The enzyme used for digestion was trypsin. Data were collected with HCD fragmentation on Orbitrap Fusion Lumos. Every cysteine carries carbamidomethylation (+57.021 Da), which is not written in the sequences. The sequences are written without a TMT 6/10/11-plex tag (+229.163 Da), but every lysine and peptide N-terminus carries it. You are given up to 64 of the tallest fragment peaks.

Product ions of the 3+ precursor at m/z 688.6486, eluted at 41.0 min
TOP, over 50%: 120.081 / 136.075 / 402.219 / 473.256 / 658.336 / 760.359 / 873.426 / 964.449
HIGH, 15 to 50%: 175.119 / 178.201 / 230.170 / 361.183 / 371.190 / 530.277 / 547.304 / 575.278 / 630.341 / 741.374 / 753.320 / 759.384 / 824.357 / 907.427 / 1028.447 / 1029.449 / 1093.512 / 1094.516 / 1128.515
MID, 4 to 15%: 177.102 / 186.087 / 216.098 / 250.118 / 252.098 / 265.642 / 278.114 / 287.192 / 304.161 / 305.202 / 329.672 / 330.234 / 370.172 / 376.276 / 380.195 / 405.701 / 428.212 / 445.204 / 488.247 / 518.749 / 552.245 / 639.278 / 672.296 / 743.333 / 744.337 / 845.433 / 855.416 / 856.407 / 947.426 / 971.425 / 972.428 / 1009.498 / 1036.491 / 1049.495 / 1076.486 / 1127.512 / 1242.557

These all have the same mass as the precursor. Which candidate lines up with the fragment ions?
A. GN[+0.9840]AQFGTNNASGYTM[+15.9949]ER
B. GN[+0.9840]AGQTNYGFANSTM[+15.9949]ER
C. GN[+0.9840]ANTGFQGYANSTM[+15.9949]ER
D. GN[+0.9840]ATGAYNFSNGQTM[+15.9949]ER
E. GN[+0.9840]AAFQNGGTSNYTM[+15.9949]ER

Candidate B. The matched b and y ions number 6 for A, 17 for B, 9 for C, 6 for D and 6 for E.

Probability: 0.99
Interpreted peaks:
  402.219 b2
  473.256 b3
  658.336 b5
  964.449 y9-CH4SO
  136.075 imm. Y
  760.359 y7-CH4SO
  120.081 imm. F
  873.426 b7
  530.277 b4
  824.357 y7
  741.374 b6-H2O
  753.320 y6
  175.119 y1
  907.427 y8-CH4SO
  1029.449 y9 M+1
  1028.447 y9
  630.341 a5
  575.278 y5-CH4SO
  759.384 b6
  230.170 intact tag
  1094.516 b9 M+1
  1093.512 b9
  1076.486 b9-NH3
  1127.512 y10-CH4SO
  216.098 int TN
  639.278 y5
  287.192 b1
  855.416 b7-H2O
  845.433 a7
  972.428 y8 M+1
  552.245 y4
  971.425 y8
  250.118 int NY-CO
  186.087 int GQ
  488.247 y4-CH4SO
  304.161 y2
  278.114 int NY
  856.407 b7-NH3
  1036.491 b8